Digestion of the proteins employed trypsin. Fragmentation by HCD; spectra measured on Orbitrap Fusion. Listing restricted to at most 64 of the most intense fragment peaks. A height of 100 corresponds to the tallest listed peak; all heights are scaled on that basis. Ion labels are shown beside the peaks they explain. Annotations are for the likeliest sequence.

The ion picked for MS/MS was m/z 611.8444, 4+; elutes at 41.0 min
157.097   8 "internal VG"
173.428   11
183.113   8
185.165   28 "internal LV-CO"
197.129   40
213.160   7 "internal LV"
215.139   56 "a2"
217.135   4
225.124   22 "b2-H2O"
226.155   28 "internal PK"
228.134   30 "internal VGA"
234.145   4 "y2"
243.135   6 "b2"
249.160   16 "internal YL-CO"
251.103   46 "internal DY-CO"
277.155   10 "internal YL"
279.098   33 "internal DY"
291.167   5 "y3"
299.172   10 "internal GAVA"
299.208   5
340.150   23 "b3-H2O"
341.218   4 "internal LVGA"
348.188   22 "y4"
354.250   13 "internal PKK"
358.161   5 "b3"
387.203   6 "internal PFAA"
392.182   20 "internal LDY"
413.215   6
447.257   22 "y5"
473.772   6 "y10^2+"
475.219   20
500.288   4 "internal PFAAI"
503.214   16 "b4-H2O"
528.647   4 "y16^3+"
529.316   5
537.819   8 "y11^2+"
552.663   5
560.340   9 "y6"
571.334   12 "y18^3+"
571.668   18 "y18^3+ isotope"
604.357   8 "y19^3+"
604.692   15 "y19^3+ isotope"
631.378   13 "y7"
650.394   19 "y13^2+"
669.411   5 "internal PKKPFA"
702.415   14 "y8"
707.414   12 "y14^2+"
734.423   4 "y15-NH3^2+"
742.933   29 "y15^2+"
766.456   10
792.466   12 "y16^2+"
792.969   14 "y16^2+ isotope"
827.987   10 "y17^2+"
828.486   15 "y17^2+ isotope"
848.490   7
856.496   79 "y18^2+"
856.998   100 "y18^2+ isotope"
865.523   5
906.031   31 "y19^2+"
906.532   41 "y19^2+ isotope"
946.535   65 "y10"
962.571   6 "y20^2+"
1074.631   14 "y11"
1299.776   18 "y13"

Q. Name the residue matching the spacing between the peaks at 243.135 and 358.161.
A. Spacing 115.026 -> aspartate (D), residue mass 115.027.

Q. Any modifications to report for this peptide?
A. Modifications to report: none.

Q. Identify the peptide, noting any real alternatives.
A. {"ELDYLVGAVANPKKPFAAIVGGSK": "99%"}

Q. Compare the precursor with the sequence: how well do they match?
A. The m/z calculates to 611.8442, so the error is +0.4 ppm.